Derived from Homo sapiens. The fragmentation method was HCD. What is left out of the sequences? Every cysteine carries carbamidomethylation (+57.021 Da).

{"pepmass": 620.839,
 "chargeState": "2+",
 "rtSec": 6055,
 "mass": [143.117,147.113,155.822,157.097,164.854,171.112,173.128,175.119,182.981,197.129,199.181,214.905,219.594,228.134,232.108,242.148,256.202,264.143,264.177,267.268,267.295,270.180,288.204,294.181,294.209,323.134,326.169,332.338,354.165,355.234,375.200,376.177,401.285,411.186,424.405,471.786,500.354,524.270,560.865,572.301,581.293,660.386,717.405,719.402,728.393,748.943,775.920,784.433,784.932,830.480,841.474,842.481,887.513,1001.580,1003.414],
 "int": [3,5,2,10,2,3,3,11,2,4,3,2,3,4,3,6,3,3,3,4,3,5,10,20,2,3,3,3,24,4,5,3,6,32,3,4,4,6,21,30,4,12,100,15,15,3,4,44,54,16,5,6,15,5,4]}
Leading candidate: (pyro)-QELGLGCVLIR [confident, 99%]
Chemical formula: C54H93N15O16S | Protein match: Adenine phosphoribosyltransferase (APRT, P07741) | Location: 77-87 | Neutral mass: 1239.663 Da | Order not shown by the fragments: Q1-L3
Fragment ions:
175.119 → y1
288.204 → y2
401.285 → y3
500.354 → y4
660.386 → y5
717.405 → y6
830.480 → y7
887.513 → y8
354.165 → b3
411.186 → b4
524.270 → b5
581.293 → b6
326.169 → a3
143.117 → internal LG-CO
171.112 → internal LG
228.134 → internal GLG